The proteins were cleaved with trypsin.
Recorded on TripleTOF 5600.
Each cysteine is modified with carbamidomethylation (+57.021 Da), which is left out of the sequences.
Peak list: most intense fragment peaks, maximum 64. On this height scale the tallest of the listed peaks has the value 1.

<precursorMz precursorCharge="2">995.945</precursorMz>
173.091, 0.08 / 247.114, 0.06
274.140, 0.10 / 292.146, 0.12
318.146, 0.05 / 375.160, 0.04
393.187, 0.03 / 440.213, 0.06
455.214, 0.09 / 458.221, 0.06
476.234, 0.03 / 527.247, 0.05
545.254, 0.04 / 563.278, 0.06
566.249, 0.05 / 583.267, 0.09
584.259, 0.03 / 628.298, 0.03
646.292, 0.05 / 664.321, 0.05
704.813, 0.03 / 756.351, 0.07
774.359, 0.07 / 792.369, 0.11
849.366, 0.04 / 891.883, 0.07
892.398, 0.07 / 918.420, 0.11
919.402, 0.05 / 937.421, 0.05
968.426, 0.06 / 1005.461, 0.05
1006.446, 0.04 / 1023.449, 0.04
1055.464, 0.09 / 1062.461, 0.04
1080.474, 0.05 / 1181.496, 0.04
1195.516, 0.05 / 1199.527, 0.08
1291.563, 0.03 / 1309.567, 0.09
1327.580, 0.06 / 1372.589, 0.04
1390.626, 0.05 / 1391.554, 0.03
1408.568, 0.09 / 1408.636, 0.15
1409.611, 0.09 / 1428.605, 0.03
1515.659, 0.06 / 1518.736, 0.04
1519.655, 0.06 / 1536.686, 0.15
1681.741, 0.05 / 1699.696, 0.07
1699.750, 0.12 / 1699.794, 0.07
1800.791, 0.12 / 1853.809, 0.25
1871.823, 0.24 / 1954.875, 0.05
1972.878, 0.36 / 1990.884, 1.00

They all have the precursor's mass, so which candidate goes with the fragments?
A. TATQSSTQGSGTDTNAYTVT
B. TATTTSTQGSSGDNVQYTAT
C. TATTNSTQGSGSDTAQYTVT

Answer: B
The counts of b and y ions that match are 4 for A, 24 for B and 5 for C.

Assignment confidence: 99%
Fragment assignments:
| m/z | ion |
|---|---|
| 173.09 | b2 |
| 274.14 | b3 |
| 292.15 | y3 |
| 455.21 | y4 |
| 458.22 | b5-H2O |
| 476.23 | b5 |
| 545.25 | b6-H2O |
| 563.28 | b6 |
| 566.25 | y5-NH3 |
| 583.27 | y5 |
| 646.29 | b7-H2O |
| 664.32 | b7 |
| 774.36 | b8-H2O |
| 792.37 | b8 |
| 918.42 | b10-H2O |
| 919.40 | b10-NH3 |
| 968.43 | y9 |
| 1005.46 | b11-H2O |
| 1006.45 | b11-NH3 |
| 1023.45 | b11 |
| 1055.46 | y10 |
| 1062.46 | b12-H2O |
| 1080.47 | b12 |
| 1181.50 | y12-H2O |
| 1195.52 | b13 |
| 1199.53 | y12 |
| 1291.56 | b14-H2O |
| 1309.57 | b14 |
| 1327.58 | y13 |
| 1390.63 | b15-H2O |
| 1408.64 | b15 |
| 1428.61 | y14 |
| 1515.66 | y15 |
| 1519.66 | b16-NH3 |
| 1536.69 | b16 |
| 1681.74 | b17-H2O |
| 1699.75 | b17 |
| 1800.79 | b18 |
| 1853.81 | b19-H2O |
| 1871.82 | b19 |
| 1990.88 | p |